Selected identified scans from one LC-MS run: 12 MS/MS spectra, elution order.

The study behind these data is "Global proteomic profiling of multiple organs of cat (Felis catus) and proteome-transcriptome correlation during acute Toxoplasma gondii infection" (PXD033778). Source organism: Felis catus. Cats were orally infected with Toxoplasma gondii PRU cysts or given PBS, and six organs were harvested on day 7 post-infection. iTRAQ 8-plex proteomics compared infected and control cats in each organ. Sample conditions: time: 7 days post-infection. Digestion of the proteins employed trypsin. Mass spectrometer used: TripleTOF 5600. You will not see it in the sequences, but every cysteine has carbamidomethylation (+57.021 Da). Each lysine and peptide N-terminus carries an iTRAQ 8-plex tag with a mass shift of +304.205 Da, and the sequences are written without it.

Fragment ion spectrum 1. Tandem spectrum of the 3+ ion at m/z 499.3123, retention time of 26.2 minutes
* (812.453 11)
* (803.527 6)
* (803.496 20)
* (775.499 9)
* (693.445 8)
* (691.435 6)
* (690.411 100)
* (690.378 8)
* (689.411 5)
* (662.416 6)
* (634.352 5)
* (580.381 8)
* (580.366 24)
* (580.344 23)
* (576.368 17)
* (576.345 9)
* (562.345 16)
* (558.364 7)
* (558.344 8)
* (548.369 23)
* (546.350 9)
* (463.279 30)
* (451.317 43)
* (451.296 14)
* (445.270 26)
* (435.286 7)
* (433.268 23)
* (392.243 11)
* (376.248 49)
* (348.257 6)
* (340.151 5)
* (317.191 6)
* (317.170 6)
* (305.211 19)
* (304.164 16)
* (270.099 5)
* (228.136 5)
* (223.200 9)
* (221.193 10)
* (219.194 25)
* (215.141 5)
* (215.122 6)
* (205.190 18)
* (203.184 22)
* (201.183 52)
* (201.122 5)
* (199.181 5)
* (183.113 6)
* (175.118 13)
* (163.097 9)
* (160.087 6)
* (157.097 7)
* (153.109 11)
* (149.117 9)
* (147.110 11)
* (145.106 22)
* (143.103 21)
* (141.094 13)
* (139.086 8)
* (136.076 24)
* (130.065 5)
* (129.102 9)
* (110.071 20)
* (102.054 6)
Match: ASLNLIEK
Chance of being right: 99%
Chemical formula: C53[13C]14H118N16[15N]2O19
Residues the ladder does not order: none
Explained peaks: b4 at 690.411; b1 at 376.248; y1 at 451.317; b2 at 463.279; b2-H2O at 445.270; y2 at 580.366; a3 at 548.369; b5 at 803.496; intact tag at 305.211; b3 at 576.368; y2-H2O at 562.345; a5 at 775.499; y3 at 693.445; b3-H2O at 558.364; a2 at 435.286; a4 at 662.416; imm(E) at 102.054; a1 at 348.257

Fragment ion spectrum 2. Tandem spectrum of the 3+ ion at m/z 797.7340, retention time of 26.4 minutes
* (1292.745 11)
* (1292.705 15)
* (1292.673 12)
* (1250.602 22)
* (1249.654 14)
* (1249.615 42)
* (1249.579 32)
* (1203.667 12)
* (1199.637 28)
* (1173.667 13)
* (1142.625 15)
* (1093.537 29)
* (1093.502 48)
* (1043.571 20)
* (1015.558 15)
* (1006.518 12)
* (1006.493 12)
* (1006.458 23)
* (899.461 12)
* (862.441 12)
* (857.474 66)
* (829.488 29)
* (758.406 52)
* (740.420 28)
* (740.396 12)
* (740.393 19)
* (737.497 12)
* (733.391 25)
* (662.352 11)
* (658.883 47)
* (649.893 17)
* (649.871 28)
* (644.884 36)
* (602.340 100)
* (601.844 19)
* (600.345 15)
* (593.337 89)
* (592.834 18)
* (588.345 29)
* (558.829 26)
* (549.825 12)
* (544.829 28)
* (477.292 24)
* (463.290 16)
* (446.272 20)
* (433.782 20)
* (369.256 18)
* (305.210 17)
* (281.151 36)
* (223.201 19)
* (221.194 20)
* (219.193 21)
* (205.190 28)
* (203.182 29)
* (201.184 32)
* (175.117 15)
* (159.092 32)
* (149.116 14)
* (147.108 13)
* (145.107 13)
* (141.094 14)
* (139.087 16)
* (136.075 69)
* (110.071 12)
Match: GTHTGVWVGVSGSEASEALSR
Chance of being right: 90%
Chemical formula: C95[13C]7H163N30[15N]O35
Residues the ladder does not order: G1-T2, T4-G5, G12-S13, S16-E17, A18-S20
Explained peaks: b6 at 857.474; b5 at 758.406; y11 at 1093.502; y13 at 1249.615; imm(W) at 159.092; a6 at 829.488; b9 at 1199.637; b10^2 at 649.871; y7 at 733.391; y4 at 446.272; b7 at 1043.571; b2 at 463.290; b8 at 1142.625; b3 at 600.345; y1 at 175.117; y8 at 862.441; imm(H) at 110.071; b5-H2O at 740.396; y10 at 1006.493; y6 at 662.352

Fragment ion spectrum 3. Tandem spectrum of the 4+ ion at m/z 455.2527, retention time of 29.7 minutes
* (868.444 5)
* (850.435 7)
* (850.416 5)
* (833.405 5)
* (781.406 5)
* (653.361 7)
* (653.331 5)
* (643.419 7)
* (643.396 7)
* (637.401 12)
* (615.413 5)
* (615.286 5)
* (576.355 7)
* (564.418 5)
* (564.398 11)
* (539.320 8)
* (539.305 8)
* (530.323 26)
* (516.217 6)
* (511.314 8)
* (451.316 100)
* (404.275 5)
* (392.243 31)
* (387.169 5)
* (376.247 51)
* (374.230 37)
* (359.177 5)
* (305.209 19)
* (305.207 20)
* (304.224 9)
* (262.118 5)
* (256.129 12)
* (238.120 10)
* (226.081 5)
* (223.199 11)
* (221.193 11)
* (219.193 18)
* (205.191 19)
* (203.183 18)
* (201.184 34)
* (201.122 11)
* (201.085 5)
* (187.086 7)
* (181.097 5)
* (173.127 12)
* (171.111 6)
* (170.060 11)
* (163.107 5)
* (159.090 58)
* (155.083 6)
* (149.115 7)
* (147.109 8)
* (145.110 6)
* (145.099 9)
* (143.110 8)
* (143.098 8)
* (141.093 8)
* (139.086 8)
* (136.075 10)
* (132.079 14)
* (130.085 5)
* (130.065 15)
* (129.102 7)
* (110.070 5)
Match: SFNQSLAEWK
Chance of being right: 99%
Chemical formula: C69[13C]14H128N20[15N]2O23
Residues the ladder does not order: L6-E8
Explained peaks: y1 at 451.316; imm(W) at 159.090; b1 at 392.243; y2 at 637.401; a2 at 511.314; b2 at 539.320; b3 at 653.361; b5-H2O at 850.435; b4 at 781.406; b5 at 868.444

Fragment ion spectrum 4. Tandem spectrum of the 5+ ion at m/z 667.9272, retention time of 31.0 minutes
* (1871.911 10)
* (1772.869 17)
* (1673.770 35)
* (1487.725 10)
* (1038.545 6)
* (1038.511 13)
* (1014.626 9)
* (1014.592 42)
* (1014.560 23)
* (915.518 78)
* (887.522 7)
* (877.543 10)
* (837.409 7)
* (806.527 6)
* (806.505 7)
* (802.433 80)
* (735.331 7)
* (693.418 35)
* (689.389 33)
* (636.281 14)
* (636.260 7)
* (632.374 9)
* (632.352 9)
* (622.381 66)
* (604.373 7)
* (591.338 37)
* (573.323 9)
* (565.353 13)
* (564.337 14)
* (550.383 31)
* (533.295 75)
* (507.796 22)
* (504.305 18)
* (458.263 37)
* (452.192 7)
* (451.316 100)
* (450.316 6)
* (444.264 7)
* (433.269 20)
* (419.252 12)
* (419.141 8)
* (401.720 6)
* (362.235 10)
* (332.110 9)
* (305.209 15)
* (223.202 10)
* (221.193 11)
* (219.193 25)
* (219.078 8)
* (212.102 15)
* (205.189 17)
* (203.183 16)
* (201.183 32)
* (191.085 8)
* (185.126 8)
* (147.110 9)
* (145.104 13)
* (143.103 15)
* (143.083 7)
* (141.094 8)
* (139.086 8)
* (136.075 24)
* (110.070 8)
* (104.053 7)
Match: GGNVGYGEPSHQADVVMSMSTDDFVK
Chance of being right: 90%
Chemical formula: C129[13C]14H223N37[15N]2O48S2
Residues the ladder does not order: Y6-E8, P9-Q12, A13-D14, M17-F24
Explained peaks: y1 at 451.316; b3 at 533.295; b14 at 1673.770; b5 at 689.389; y2 at 550.383; imm(Y) at 136.075; b15 at 1772.869; intact tag at 305.209; b8 at 1038.511; b2 at 419.252; b1 at 362.235; b16 at 1871.911; b12 at 1487.725; int TDD at 332.110; b4 at 632.374; int STDD at 419.141; imm(H) at 110.070; imm(M) at 104.053; b14^2 at 837.409; a4 at 604.373
Probably mixed in: QASPNIVIALAGNK (3+), giving b2 at 504.305; b3 at 591.338; y3 at 622.381; y4 at 693.418; b5 at 802.433; y5 at 806.505; y6 at 877.543; b6 at 915.518

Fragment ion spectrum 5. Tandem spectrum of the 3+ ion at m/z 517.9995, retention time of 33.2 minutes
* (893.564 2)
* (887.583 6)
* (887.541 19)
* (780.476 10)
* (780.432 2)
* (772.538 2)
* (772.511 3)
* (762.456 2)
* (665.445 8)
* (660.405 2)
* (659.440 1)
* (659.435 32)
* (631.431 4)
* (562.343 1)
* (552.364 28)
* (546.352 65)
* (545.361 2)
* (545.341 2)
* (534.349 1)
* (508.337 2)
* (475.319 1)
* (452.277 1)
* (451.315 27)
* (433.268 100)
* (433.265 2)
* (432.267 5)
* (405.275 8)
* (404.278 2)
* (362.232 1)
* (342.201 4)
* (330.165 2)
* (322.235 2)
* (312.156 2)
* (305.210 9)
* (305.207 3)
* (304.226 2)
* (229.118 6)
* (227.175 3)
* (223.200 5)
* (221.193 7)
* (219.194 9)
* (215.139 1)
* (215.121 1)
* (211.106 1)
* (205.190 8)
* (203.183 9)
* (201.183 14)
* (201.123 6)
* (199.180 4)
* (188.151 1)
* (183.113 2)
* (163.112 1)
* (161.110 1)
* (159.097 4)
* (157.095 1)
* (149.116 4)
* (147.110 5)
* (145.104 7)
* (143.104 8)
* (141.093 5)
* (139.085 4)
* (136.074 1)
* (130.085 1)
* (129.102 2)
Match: AGLLLDTIK
Chance of being right: 85%
Other possibilities: AGLLLDITK [10%]
Two adjacent residues could be the other way round.
Chemical formula: C57[13C]14H126N16[15N]2O19
Residues the ladder does not order: A1-G2, T7-I8
Explained peaks, taking the likeliest candidate: b2 at 433.268; b3 at 546.352; y1 at 451.315; b6 at 887.541; y4 at 780.476; intact tag at 305.210; a2 at 405.275; y3 at 665.445; int LD at 229.118; int LD-CO at 201.123; int LLD at 342.201; int LL-CO at 199.180; int LL at 227.175; b5 at 772.511; y5 at 893.564; int LDT at 330.165; y4-H2O at 762.456; b4 at 659.440; int TI at 215.139

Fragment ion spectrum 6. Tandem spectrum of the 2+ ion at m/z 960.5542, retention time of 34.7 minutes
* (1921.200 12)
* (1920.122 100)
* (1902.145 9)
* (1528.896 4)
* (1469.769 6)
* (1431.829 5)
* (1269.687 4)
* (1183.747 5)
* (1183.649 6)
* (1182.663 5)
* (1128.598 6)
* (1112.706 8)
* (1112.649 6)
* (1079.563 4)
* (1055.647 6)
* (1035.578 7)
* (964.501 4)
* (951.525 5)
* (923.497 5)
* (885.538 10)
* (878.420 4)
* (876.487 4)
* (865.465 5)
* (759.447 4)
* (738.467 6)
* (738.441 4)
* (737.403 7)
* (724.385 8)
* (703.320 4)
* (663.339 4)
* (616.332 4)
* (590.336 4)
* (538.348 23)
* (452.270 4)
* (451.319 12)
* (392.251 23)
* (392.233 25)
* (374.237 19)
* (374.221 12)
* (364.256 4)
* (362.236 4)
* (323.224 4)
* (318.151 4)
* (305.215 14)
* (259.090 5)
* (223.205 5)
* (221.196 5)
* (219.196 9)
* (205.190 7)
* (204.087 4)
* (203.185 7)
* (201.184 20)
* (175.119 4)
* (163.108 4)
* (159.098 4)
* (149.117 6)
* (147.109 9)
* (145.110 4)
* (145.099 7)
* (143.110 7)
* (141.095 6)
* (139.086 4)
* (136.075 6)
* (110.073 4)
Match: SPTFAGGLFSISK
Chance of being right: 99%
Chemical formula: C75[13C]14H142N20[15N]2O24
Residues the ladder does not order: G7-L8
Explained peaks: y2 at 538.348; b1 at 392.251; intact tag at 305.215; y1 at 451.319; y5 at 885.538; b8 at 1035.578; b4 at 737.403; y8 at 1112.649; y7 at 1055.647; y4 at 738.467; b12 at 1469.769; b9 at 1182.663; b6 at 865.465; y11 at 1431.829; y12 at 1528.896; a1 at 364.256; b3 at 590.336; b10 at 1269.687

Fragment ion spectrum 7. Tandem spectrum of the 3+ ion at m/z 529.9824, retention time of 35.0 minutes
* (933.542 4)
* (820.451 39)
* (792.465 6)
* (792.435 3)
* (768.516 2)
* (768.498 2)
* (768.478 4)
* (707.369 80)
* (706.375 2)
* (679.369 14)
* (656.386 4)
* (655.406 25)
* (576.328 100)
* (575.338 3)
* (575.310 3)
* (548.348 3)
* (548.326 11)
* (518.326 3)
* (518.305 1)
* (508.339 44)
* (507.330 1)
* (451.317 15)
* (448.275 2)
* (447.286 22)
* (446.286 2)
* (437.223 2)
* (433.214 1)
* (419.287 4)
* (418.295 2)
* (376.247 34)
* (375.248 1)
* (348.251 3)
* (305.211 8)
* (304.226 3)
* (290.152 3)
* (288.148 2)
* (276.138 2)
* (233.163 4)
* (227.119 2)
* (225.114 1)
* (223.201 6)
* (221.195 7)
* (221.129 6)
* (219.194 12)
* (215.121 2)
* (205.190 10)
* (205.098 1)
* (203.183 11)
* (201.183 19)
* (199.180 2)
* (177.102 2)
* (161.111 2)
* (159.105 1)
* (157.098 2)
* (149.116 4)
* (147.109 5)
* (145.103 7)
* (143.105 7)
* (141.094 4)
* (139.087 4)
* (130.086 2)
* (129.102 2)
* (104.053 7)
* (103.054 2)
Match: AAEMLIFGK
Chance of being right: 99%
Chemical formula: C59[13C]14H122N16[15N]2O18S
Residues the ladder does not order: none
Explained peaks: b3 at 576.328; b4 at 707.369; y2 at 508.339; b5 at 820.451; b1 at 376.247; y3 at 655.406; b2 at 447.286; y1 at 451.317; a4 at 679.369; intact tag at 305.211; imm(M) at 104.053; b6 at 933.542; a2 at 419.287; a1 at 348.251; int FG-CO at 177.102; int FG at 205.098

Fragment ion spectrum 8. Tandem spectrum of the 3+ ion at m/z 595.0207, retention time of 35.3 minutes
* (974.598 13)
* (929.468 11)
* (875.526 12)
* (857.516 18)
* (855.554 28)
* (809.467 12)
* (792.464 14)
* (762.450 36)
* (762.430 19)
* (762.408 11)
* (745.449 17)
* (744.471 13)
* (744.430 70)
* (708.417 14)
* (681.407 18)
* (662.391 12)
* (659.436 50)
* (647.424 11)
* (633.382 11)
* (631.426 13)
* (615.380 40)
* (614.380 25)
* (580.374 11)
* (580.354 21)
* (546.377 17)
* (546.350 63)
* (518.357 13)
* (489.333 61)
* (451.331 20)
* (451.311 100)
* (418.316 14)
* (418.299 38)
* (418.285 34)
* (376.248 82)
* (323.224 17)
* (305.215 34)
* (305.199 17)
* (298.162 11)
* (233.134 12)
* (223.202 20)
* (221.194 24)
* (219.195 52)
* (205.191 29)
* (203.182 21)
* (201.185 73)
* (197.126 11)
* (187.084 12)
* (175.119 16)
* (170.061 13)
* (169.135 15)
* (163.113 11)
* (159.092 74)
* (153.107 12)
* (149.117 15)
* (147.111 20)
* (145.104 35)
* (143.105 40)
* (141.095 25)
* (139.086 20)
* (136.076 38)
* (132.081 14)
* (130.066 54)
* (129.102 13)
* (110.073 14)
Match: ALWSLVQTEK
Chance of being right: 99%
Chemical formula: C68[13C]14H135N19[15N]2O22
Residues the ladder does not order: W3-S4
Explained peaks: y1 at 451.311; b1 at 376.248; imm(W) at 159.092; b4-H2O at 744.430; b2 at 489.333; b4 at 762.450; intact tag at 305.215; y2 at 580.354; b5-H2O at 857.516; y3 at 681.407; b6 at 974.598; b5 at 875.526; y4 at 809.467; a3 at 647.424

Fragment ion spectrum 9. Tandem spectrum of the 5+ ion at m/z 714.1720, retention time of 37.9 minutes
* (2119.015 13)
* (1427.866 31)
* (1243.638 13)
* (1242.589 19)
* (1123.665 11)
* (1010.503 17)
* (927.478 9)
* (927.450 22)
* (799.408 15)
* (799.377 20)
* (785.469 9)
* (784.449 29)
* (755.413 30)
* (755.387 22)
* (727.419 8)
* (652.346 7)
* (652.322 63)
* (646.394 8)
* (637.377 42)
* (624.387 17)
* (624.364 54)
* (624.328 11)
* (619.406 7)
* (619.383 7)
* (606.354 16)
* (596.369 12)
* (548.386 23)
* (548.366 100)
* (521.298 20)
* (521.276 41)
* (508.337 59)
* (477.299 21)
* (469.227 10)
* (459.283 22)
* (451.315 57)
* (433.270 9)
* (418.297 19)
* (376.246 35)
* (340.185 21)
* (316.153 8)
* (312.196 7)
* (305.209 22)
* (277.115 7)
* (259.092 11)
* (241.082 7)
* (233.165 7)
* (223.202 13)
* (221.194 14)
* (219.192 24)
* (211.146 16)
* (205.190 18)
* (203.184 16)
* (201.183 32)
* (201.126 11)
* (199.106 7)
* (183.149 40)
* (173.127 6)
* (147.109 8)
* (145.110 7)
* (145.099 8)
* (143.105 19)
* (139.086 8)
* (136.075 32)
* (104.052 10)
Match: ATFMVGSYGPRPEEYEFLTPIEEAPK
Chance of being right: 90%
Chemical formula: C150[13C]14H248N36[15N]2O48S
Residues the ladder does not order: V5-E16, F17-E23
Explained peaks: y2 at 548.366; y1 at 451.315; b3 at 624.364; b1 at 376.246; imm(Y) at 136.075; b4 at 755.413; b2-H2O at 459.283; int PIE at 340.185; b2 at 477.299; b3-H2O at 606.354; b16 at 2119.015; a3 at 596.369; imm(M) at 104.052; int PIEE at 469.227; y3 at 619.406

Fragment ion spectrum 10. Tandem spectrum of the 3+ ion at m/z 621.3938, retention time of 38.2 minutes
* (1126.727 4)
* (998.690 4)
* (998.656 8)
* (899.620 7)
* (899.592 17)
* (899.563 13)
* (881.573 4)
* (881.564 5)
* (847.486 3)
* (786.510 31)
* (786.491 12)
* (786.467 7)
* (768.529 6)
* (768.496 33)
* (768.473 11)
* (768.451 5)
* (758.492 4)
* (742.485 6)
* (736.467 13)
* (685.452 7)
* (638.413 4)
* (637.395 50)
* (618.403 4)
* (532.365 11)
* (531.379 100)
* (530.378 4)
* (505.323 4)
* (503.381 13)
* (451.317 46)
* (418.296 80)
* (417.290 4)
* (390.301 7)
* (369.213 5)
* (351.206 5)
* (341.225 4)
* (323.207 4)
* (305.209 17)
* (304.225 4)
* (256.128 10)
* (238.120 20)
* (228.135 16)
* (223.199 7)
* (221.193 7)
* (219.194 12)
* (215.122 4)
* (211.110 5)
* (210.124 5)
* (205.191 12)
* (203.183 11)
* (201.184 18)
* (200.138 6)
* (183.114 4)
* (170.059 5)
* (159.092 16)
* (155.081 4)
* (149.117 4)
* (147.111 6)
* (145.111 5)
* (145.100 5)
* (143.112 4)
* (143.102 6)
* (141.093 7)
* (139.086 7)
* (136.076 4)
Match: LLPGTIVQVWK
Chance of being right: 99%
Chemical formula: C75[13C]14H148N20[15N]2O20
Residues the ladder does not order: P3-G4
Explained peaks: b2 at 531.379; b1 at 418.296; y2 at 637.395; y1 at 451.317; b5-H2O at 768.496; b5 at 786.510; int PGT-H2O at 238.120; b6 at 899.592; int VQ at 228.135; imm(W) at 159.092; y3 at 736.467; a2 at 503.381; int PGT at 256.128; b7 at 998.656; a1 at 390.301; b4 at 685.452; int VQ-CO at 200.138; int LPGT at 369.213; b8 at 1126.727; b6-H2O at 881.573; int PG at 155.081; y4-NH3 at 847.486

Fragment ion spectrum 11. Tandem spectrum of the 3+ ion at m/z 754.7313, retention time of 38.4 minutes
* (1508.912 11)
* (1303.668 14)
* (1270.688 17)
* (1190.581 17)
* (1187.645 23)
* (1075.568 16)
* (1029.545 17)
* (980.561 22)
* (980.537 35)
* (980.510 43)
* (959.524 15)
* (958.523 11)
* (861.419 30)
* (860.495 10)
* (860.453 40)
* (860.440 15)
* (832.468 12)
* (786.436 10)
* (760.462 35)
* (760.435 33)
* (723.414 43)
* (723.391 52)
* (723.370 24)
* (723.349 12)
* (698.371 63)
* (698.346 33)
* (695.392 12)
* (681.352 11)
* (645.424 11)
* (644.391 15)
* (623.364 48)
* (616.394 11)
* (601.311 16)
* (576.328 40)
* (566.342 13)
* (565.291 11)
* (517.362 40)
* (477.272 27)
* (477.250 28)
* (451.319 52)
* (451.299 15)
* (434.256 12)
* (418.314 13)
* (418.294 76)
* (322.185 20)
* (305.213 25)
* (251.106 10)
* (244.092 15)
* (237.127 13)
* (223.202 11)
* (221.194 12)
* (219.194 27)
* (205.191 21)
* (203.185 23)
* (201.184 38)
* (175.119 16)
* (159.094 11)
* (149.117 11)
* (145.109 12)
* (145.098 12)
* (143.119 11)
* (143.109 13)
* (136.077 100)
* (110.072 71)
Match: GDVFHVLDTLYPGPGQSR
Chance of being right: 99%
Chemical formula: C95[13C]7H156N27[15N]O30
Residues the ladder does not order: G1-V3, T9-L10, G13-S17
Explained peaks: imm(Y) at 136.077; imm(H) at 110.072; b4 at 723.391; b3 at 576.328; b5 at 860.453; y7 at 698.346; y8 at 861.419; intact tag at 305.213; b8 at 1187.645; b9-H2O at 1270.688; y11 at 1190.581; y1 at 175.119; y10 at 1075.568; y6 at 601.311; b6 at 959.524; y12 at 1303.668

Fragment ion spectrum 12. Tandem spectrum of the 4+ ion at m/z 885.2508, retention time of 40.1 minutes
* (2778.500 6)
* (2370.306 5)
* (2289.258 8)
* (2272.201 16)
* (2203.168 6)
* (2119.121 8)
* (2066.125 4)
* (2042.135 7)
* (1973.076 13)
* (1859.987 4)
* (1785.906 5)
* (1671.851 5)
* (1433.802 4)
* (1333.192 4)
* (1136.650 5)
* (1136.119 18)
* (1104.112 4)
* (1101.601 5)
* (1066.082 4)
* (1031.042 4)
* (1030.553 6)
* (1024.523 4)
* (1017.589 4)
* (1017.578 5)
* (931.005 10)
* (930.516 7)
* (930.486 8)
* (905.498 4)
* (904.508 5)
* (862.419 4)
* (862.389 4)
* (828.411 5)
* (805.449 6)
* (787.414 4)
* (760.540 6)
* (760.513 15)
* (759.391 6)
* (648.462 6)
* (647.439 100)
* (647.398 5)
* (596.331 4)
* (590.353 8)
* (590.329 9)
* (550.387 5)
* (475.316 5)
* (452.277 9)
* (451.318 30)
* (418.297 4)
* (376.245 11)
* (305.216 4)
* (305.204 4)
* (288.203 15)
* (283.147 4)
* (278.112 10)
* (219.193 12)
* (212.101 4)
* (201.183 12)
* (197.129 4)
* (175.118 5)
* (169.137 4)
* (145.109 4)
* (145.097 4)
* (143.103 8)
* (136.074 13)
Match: AVDQSVLLM[Oxidation]RPEAELSAASVYNLLPVK
Chance of being right: 99%
Chemical formula: C144[13C]14H265N39[15N]2O47S
Residues the ladder does not order: Q4-S5, L8-R10, P11-E14, S19-N22
Explained peaks: y3 at 647.439; y1 at 451.318; b19-H2O^2 at 1136.119; b19-NH3 at 2272.201; y4 at 760.513; b15 at 1973.076; imm(Y) at 136.074; b1 at 376.245; int YN at 278.112; b3 at 590.353; b14^2 at 930.486; b23 at 2778.500; b5 at 805.449; b16^2 at 1030.553; b6 at 904.508; b18^2 at 1101.601; b20-H2O at 2370.306; b2 at 475.316; y2 at 550.387; b5-H2O at 787.414; b10 at 1433.802; b17^2 at 1066.082; b7 at 1017.589; int PV at 197.129; b22^2 at 1333.192; b14 at 1859.987